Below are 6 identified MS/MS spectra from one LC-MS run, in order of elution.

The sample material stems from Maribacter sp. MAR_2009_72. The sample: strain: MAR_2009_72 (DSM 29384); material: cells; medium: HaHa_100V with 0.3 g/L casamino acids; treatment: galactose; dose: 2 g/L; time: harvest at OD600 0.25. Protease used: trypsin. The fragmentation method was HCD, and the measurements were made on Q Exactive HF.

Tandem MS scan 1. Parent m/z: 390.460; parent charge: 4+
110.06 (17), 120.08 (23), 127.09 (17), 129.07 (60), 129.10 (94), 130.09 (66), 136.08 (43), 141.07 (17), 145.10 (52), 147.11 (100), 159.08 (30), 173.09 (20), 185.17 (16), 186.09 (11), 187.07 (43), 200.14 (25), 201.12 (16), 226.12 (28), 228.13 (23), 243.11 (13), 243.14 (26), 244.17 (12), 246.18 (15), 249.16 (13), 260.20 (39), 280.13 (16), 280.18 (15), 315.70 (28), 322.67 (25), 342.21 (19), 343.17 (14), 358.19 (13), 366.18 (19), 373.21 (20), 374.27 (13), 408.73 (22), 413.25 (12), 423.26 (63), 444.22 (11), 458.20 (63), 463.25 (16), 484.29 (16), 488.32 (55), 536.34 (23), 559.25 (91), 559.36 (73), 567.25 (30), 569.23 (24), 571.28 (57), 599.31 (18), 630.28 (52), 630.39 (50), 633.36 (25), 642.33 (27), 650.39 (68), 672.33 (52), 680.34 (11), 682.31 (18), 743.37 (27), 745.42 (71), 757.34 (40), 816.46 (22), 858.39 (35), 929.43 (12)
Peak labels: 147.11 = y1, 246.18 = y2, 374.27 = y3, 488.32 = y4, 559.36 = y5, 280.18 = y5++, 630.39 = y6, 315.70 = y6++, 745.42 = y7, 373.21 = y7++, 816.46 = y8, 408.73 = y8++, 173.09 = b2, 444.22 = b4, 630.28 = b6, 743.37 = b7, 929.43 = b9, 129.10 = y1-H2O, 130.09 = y1-NH3, 145.10 = a2, 342.21 = internal NKV, 343.17 = internal DRA, 458.20 = internal DRAD
Candidate: ATDRADIADAANKVK (0.98)
Calculated mass: 1557.8111 Da
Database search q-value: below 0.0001

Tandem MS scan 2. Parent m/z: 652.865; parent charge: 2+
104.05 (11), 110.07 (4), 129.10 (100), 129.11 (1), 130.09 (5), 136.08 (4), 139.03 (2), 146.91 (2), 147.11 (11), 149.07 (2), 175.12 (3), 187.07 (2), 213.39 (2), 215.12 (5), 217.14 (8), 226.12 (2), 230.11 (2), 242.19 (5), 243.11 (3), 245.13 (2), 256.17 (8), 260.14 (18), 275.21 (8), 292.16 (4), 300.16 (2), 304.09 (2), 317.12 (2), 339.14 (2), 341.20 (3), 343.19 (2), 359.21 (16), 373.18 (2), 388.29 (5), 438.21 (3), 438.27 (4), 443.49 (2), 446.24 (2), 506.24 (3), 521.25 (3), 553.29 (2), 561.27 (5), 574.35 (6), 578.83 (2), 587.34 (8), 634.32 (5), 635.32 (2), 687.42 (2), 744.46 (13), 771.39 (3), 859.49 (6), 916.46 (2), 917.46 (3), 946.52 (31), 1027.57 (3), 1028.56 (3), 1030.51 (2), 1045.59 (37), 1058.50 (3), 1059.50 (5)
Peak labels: 147.11 = y1, 275.21 = y2, 388.29 = y3, 574.35 = y5, 744.46 = y7, 859.49 = y8, 946.52 = y9, 1045.59 = y10, 587.34 = y11++, 260.14 = b2, 359.21 = b3, 446.24 = b4, 561.27 = b5, 1030.51 = b10, 129.10 = y1-H2O, 130.09 = y1-NH3, 1027.57 = y10-H2O, 1028.56 = y10-NH3, 578.83 = y11-NH3++, 243.11 = b2-NH3, 341.20 = b3-H2O, 187.07 = internal GE, 242.19 = internal LK, 300.16 = internal IGE, 104.05 = immonium M
Candidate: MKVSDGIGELKK (0.99)
Calculated mass: 1303.7170 Da
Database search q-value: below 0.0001

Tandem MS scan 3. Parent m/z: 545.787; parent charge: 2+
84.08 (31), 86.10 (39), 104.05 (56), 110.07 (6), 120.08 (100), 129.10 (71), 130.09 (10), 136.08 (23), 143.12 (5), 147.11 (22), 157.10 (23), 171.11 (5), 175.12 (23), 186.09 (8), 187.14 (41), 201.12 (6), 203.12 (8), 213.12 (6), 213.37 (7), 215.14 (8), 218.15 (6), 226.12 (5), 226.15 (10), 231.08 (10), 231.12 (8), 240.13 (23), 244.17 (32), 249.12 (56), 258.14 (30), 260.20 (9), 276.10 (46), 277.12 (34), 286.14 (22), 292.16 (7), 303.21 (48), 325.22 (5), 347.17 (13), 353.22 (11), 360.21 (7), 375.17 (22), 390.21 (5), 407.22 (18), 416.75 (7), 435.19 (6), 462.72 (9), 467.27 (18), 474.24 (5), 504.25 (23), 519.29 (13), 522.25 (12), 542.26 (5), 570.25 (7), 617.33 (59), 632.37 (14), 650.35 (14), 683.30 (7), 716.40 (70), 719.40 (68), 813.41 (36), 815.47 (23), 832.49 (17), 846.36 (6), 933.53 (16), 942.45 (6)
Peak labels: 175.12 = y1, 390.21 = y3, 504.25 = y4, 617.33 = y5, 716.40 = y6, 815.47 = y7, 276.10 = b3, 375.17 = b4, 474.24 = b5, 347.17 = a4, 86.10 = immonium L/I, 104.05 = immonium M
Candidate: SGMVVINQSR (0.99)
Calculated mass: 1089.5601 Da
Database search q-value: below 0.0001
Apparently also in the isolation window: GVTISITDKR, charge 2, m/z 545.32; its peaks: 157.10 = b2, 258.14 = b3, 303.21 = y2, 519.29 = y4, 632.37 = y5, 719.40 = y6, 832.49 = y7, 933.53 = y8

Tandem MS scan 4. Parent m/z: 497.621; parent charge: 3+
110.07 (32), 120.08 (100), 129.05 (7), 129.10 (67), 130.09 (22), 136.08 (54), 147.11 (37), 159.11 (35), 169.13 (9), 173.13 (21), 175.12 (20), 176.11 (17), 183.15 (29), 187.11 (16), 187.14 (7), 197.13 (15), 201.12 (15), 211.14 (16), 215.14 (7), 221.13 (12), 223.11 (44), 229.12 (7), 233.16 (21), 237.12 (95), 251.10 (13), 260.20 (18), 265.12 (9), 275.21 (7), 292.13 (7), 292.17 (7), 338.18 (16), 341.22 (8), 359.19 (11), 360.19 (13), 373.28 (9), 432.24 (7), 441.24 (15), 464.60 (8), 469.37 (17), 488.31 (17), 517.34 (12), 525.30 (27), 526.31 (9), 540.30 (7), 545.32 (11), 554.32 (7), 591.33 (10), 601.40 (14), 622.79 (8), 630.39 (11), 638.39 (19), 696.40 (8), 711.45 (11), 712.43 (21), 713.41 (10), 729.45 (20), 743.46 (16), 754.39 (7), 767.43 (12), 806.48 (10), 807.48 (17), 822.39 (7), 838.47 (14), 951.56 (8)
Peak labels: 147.11 = y1, 275.21 = y2, 525.30 = y4, 638.39 = y5, 767.43 = y6, 838.47 = y7, 951.56 = y8, 591.33 = y10++, 696.40 = y12++, 464.60 = y12+++, 197.13 = b2, 540.30 = b5, 129.10 = y1-H2O, 130.09 = y1-NH3, 169.13 = a2, 441.24 = internal PLTE, 554.32 = internal PLTEL, 136.08 = immonium Y
Candidate: VPLTELAEISYKK (0.99)
Calculated mass: 1489.8392 Da
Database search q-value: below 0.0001

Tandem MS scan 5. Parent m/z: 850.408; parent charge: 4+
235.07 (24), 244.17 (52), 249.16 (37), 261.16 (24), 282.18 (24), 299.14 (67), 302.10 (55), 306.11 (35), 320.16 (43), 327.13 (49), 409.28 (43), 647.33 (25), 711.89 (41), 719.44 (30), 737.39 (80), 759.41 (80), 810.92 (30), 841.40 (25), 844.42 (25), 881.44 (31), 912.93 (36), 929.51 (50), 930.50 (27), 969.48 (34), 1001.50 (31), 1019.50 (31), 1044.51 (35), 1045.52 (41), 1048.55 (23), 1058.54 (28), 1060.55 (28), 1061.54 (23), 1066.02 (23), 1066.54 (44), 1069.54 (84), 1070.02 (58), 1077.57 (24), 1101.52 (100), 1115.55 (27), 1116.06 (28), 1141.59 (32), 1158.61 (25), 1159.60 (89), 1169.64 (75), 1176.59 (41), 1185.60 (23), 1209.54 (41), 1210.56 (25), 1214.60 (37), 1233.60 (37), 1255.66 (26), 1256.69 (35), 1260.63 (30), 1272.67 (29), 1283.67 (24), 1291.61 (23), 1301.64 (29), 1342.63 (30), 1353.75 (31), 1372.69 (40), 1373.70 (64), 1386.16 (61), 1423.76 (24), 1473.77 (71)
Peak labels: 647.33 = y5, 1209.54 = y10, 969.48 = y16++, 1069.54 = y18++, 1233.60 = y21++, 1342.63 = y23++, 1386.16 = y24++, 912.93 = b17++
Candidate: NVDDAISSMDNVTVIHLDHLSQMTDETLER (0.90)
Calculated mass: 3397.5766 Da
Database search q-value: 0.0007

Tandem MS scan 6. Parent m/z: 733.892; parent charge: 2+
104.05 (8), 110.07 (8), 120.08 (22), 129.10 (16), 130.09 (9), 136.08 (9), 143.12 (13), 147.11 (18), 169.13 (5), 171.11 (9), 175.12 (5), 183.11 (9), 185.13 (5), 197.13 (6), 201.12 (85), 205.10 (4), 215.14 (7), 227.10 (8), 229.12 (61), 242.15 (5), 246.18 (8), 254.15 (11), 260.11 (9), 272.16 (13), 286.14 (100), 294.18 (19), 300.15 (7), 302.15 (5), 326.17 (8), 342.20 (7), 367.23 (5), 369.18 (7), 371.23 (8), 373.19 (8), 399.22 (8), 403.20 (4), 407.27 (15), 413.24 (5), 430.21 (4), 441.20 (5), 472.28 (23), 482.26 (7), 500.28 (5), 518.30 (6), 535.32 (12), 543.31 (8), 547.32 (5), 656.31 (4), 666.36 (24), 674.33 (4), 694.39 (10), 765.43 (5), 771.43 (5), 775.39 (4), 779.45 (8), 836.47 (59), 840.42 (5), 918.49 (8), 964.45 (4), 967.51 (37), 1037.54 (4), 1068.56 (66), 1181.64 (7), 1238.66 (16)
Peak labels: 147.11 = y1, 294.18 = y2, 407.27 = y3, 535.32 = y4, 666.36 = y5, 779.45 = y6, 836.47 = y7, 967.51 = y8, 1068.56 = y9, 1181.64 = y10, 1238.66 = y11, 229.12 = b2, 286.14 = b3, 399.22 = b4, 129.10 = y1-H2O, 130.09 = y1-NH3, 518.30 = y4-NH3, 482.26 = b5-H2O, 201.12 = a2, 371.23 = a4, 143.12 = internal LG-CO, 171.11 = internal LG, 197.13 = internal LT-H2O, 215.14 = internal LT, 242.15 = internal QL, 254.15 = internal GLT-H2O, 260.11 = internal MQ, 272.16 = internal GLT, 302.15 = internal MGI, 373.19 = internal IMQ, 403.20 = internal GLTM, 430.21 = internal GIMQ, 104.05 = immonium M, 120.08 = immonium F
Candidate: DLGLTMGIMQLFK (0.99)
Calculated mass: 1465.7673 Da
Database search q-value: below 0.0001
Apparently also in the isolation window: LDLALGFSHNIVFDLAPEVK, charge 3, m/z 733.40; its peaks: 246.18 = y2, 342.20 = b3, 413.24 = b4, 472.28 = y4, 543.31 = y5, 771.43 = y7, 918.49 = y8